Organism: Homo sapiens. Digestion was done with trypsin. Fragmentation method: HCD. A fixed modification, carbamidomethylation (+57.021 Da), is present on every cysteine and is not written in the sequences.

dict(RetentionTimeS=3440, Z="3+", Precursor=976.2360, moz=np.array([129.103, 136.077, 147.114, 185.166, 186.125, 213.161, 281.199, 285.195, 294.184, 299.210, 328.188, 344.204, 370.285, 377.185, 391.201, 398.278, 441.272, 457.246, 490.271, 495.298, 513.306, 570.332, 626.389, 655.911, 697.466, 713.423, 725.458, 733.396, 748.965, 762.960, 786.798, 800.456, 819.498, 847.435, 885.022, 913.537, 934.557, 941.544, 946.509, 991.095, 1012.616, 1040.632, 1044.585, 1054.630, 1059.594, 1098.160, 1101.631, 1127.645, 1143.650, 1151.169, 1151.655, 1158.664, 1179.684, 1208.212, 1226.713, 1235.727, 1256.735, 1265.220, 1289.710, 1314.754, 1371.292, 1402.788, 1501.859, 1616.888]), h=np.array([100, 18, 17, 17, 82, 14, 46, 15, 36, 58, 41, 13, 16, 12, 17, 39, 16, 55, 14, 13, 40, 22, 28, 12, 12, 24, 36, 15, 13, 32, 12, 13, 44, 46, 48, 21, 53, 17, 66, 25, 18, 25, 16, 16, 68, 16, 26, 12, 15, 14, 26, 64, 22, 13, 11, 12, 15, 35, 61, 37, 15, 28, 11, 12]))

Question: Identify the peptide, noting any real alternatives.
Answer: {"GKIVDLVSELKKDVLMVLVNYIYFK": 0.99}

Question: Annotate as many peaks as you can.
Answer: 129.103 [y1-18], 136.077 [imm. Y], 147.114 [y1], 185.166 [int(IV-28)], 186.125 [b2], 213.161 [int(IV)], 281.199 [b3-18], 294.184 [y2], 299.210 [b3], 328.188 [int(IVD)], 344.204 [int(VLM)], 370.285 [a4], 377.185 [int(VNY)], 391.201 [int(NYI)], 398.278 [b4], 441.272 [int(IVDL)], 457.246 [y3], 490.271 [int(LVNY)], 495.298 [b5-18], 513.306 [b5], 570.332 [y4], 626.389 [b6], 655.911 [b12^2+], 697.466 [a7], 713.423 [b13^2+], 725.458 [b7], 733.396 [y5], 762.960 [b14^2+], 819.498 [b15^2+], 847.435 [y6], 885.022 [b16^2+], 913.537 [a9], 934.557 [b17^2+], 941.544 [b9], 946.509 [y7], 991.095 [b18^2+], 1040.632 [b19^2+], 1054.630 [b10], 1059.594 [y8], 1101.631 [y18^2+], 1151.169 [y19^2+], 1158.664 [y9], 1226.713 [b22-18^2+], 1235.727 [b22^2+], 1265.220 [y21^2+], 1289.710 [y10], 1314.754 [y22^2+], 1371.292 [y23^2+], 1402.788 [y11], 1501.859 [y12], 1616.888 [y13]

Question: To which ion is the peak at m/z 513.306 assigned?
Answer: m/z 513.306 is b5: the first 5 residues (GKIVD), charge 1+.